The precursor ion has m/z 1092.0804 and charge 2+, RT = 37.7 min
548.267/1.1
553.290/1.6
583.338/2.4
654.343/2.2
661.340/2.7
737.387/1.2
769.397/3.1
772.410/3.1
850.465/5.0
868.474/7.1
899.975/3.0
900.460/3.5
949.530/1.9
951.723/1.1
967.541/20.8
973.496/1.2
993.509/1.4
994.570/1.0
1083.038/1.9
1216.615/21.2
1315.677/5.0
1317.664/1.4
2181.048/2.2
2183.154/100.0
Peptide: VVDAPATTLVPFAEPLTQDAK
ID confidence: highly likely, 90%
Other contenders: none
Mods: none
Molecular formula: C99H159N23O32
Precursor error: -2.7 ppm
Cleavages seen: 6 of 20
Order not shown by the fragments: V1-A4, P5-A6, T8-L9, P11-E14, P15-K21
Labelled peaks: b6 = 553.290; internal-PATTLV = 583.338; b7 = 654.343; b8-H2O = 737.387; y7 = 772.410; b9-H2O = 850.465; b9 = 868.474; y17++ = 899.975; b10-H2O = 949.530; b10 = 967.541; y11 = 1216.615; y12 = 1315.677; precursor = 2183.154

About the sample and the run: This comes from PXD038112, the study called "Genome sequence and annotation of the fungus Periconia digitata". Sample source (organism): Periconia digitata. The peptides come from proteins digested with trypsin. Instrument of acquisition: timsTOF Pro.